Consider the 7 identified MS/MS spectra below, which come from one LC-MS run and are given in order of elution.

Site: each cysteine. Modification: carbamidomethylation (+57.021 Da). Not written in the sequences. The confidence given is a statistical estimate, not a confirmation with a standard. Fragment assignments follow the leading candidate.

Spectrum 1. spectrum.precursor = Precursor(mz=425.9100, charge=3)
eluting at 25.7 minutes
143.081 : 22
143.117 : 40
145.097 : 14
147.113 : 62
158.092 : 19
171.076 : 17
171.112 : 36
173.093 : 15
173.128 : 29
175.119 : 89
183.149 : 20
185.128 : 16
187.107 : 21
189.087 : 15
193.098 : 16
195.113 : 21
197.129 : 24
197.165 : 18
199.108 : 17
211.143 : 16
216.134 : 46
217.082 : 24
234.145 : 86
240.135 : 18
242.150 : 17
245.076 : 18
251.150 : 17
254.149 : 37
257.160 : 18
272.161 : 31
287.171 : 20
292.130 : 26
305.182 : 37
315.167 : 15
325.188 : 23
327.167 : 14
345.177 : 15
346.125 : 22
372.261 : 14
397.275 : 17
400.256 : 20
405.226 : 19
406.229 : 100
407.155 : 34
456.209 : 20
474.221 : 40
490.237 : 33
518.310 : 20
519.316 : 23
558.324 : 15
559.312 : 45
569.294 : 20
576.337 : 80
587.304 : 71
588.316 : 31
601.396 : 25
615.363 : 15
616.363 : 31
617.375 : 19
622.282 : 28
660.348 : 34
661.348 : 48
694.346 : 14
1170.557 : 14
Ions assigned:
  147.113 y1 +K
  234.145 y2 +S
  305.182 y3 +A
  406.229 y4 +T
  519.316 y5 +I
  576.337 y6 +G
  345.177 b3 +KTD
  173.093 b3^2+
  474.221 b4 +E
  587.304 b5 +I
  216.134 y2-H2O
  287.171 y3-H2O
  558.324 y6-H2O
  559.312 y6-NH3
  327.167 b3-H2O
  456.209 b4-H2O
  569.294 b5-H2O
  254.149 int GIT-H2O
  272.161 int GIT
  346.125 int TDE
Possible peptides:
1. KTDEIIGITASK [99%]
Intensity explained: 43% | Taxon: Madurella mycetomatis

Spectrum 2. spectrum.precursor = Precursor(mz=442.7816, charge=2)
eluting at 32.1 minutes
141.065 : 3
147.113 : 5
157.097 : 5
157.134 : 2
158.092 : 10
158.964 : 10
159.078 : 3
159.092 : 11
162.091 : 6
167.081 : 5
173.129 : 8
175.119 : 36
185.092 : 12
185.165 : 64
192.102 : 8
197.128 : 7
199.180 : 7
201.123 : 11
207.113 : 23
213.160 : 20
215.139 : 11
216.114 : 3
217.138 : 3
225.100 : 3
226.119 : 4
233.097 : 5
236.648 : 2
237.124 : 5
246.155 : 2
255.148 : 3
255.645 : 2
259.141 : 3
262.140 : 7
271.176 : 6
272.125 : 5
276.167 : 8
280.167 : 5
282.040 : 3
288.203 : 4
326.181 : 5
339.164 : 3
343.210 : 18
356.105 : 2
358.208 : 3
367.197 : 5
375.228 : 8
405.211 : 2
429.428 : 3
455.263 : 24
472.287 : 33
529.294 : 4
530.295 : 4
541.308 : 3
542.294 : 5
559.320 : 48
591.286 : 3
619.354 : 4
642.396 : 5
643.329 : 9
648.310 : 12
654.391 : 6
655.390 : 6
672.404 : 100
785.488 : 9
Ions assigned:
  175.119 y1 +R
  288.203 y2 +I
  472.287 y4 +PS
  236.648 y4^2+
  559.320 y5 +S
  280.167 y5^2+
  672.404 y6 +L
  785.488 y7 +I
  213.160 b2 +VI
  158.092 y1-NH3
  271.176 y2-NH3
  358.208 y3-NH3
  455.263 y4-NH3
  541.308 y5-H2O
  542.294 y5-NH3
  654.391 y6-H2O
  185.165 a2
  157.097 int SP-CO
  167.081 int SP-H2O
  173.129 int LS-CO
  185.092 int SP
  201.123 int LS
  272.125 int SPS
Possible peptides:
1. VILSPSIR [99%]
Intensity explained: 64% | Taxon: Madurella mycetomatis

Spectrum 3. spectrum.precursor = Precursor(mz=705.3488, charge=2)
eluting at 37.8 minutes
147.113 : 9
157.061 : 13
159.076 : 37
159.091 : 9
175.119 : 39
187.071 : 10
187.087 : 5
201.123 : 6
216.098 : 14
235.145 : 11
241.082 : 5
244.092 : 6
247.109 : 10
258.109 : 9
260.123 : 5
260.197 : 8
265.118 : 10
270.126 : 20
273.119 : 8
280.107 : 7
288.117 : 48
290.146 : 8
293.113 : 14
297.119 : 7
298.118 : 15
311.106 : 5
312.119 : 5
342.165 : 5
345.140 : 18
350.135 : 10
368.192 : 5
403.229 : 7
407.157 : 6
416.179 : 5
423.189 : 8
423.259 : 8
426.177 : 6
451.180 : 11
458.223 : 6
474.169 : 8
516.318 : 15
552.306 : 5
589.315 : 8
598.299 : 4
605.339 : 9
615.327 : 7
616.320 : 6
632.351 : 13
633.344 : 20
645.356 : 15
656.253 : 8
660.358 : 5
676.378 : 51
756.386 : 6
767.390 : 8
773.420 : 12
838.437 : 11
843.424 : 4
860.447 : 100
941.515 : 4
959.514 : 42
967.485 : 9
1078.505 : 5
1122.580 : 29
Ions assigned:
  175.119 y1 +R
  290.146 y2 +D
  403.229 y3 +I
  516.318 y4 +L
  645.356 y5 +E
  773.420 y6 +Q
  860.447 y7 +S
  959.514 y8 +V
  1122.580 y9 +Y
  159.076 b2 +TG
  288.117 b3 +E
  451.180 b4 +Y
  273.119 y2-NH3
  756.386 y6-NH3
  843.424 y7-NH3
  260.123 a3
  423.189 a4
  187.071 int GE
  216.098 int SQ
  258.109 int QE
  265.118 int EY-CO
  293.113 int EY
  345.140 int SQE
  350.135 int GEY
  458.223 int SQEL
Possible peptides:
1. TGEYVSQELIDR [99%]
Intensity explained: 58% | Taxon: Madurella mycetomatis

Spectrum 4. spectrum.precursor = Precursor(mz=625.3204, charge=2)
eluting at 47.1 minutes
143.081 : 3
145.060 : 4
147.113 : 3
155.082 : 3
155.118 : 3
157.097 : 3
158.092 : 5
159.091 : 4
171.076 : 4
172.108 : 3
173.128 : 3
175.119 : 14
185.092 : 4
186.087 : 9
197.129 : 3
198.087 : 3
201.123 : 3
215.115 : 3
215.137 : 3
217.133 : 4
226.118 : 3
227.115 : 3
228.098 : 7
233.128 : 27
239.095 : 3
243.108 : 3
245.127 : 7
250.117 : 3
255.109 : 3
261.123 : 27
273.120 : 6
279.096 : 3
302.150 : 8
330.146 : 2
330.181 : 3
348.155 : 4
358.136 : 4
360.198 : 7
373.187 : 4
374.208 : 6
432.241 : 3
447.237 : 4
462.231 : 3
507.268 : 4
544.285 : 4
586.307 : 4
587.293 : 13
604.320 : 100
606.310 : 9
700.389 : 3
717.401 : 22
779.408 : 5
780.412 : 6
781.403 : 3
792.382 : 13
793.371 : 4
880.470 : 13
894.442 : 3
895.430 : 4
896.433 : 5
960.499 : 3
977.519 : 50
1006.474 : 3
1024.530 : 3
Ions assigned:
  175.119 y1 +R
  360.198 y4 +GAG
  507.268 y5 +F
  604.320 y6 +P
  717.401 y7 +L
  880.470 y8 +Y
  977.519 y9 +P
  186.087 b3 +GAG
  273.120 b4 +S
  215.115 y2-NH3
  587.293 y6-NH3
  960.499 y9-NH3
  255.109 b4-H2O
  158.092 a3
  245.127 a4
  145.060 int GS
  157.097 int SP-CO
  185.092 int SP
  233.128 int PY-CO
  261.123 int PY
  302.150 int PFG
  330.146 int SPY-H2O
  348.155 int SPY
  373.187 int PFGA
  374.208 int PYL
Possible peptides:
1. GAGSPYLPFGAGR [99%]
Intensity explained: 70% | Taxon: Madurella mycetomatis
Probable co-eluting peptide: AGNDVWGWTSR, 2+, precursor 624.79. Ions: b3 243.108, b4 358.136, y6 792.382, y8 1006.474

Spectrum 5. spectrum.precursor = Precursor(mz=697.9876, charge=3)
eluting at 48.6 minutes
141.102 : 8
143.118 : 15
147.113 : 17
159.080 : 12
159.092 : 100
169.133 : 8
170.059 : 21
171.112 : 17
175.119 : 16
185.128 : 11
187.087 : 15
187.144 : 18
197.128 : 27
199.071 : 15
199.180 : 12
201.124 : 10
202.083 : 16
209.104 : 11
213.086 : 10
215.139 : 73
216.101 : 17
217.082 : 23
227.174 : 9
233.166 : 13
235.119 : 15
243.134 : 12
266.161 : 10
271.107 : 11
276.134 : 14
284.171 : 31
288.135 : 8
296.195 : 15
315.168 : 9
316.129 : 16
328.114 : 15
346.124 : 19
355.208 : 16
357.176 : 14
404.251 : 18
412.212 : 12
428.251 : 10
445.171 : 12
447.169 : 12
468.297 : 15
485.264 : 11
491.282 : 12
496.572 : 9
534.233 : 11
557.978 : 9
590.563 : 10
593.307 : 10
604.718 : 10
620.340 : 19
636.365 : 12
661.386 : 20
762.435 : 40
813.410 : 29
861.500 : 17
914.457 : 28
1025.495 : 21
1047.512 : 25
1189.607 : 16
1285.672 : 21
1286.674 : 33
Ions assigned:
  147.113 y1 +K
  284.171 y2 +H
  355.208 y3 +A
  468.297 y4 +L
  813.410 y7 +SEE
  914.457 y8 +T
  243.134 b2 +EI
  266.161 y2-H2O
  1025.495 y9-NH3
  215.139 a2
  328.114 int EES-H2O
  346.124 int EES
  445.171 int WEE
  447.169 int TSEE
  159.092 imm. W
Possible peptides:
1. EIWEESEFQTSEELAHK [99%]
Intensity explained: 36% | Taxon: Madurella mycetomatis

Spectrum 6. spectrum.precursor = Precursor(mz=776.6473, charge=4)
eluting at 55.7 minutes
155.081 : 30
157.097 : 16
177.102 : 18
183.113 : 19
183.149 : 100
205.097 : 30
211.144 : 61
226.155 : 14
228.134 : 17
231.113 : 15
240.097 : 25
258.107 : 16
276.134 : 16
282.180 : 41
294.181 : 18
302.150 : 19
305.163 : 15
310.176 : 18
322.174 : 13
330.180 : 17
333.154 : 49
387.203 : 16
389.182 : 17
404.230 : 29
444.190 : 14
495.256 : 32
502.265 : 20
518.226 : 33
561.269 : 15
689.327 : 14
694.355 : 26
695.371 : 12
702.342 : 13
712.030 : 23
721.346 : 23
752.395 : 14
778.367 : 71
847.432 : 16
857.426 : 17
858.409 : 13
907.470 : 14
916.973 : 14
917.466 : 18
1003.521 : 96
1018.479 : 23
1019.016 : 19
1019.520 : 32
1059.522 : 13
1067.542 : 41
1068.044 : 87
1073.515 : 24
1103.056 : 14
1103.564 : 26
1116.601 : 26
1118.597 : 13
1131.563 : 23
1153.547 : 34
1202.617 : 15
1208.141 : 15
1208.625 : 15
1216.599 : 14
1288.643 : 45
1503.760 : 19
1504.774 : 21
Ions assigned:
  310.176 y2 +YK
  495.256 y5 +GGA
  721.346 y7 +PE
  778.367 y8 +G
  1003.521 y10 +PK
  502.265 y10^2+
  1116.601 y11 +L
  1288.643 y13 +GD
  1503.760 y15 +SK
  752.395 y15^2+
  916.973 y18^2+ +SEI
  1019.016 y20^2+ +GF
  712.030 y21^3+ +P
  1103.056 y22^2+ +A
  1208.141 y24^2+ +PI
  276.134 b3 +GAF
  333.154 b4 +G
  561.269 b6 +VE
  689.327 b7 +Q
  1067.542 b11
  305.163 a4
  282.180 int PIA
  302.150 int PGF
  389.182 int PGFS
  518.226 int PGFSE
  1019.520 y20^2+ iso1
  1103.564 y22^2+ iso1
  1504.774 y15 iso1
Possible peptides:
1. GAFGVEQPIAPGFSEISKGDLPKGPEGGAYK [99%]
Intensity explained: 48% | Taxon: Madurella mycetomatis

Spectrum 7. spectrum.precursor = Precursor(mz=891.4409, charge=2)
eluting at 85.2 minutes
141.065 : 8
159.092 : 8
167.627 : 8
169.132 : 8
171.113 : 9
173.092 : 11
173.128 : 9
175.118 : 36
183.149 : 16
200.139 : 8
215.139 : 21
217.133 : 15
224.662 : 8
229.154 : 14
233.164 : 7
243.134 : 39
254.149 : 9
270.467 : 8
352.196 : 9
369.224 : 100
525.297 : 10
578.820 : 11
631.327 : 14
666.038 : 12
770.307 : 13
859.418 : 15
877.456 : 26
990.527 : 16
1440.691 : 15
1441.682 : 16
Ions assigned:
  175.118 y1 +R
  369.224 y3 +PP
  859.418 y7
  1440.691 y12
  243.134 b2 +IE
  352.196 y3-NH3
  215.139 a2
Possible peptides:
1. IEVPFSSYFDLDPPR [90%]
Intensity explained: 47% | Taxon: Madurella mycetomatis

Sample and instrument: Species sampled: Madurella mycetomatis. Conditions of this sample: strain: MM55; material: mycelia; treatment: iron limitation; time: 7 days; medium: iron-deplete yeast nitrogen base with glucose and glutamine, pH 6.5; extract: SDS lysate, FASP tryptic digest. enzyme=trypsin. Peptides were fragmented with HCD and the spectra were recorded on Q Exactive.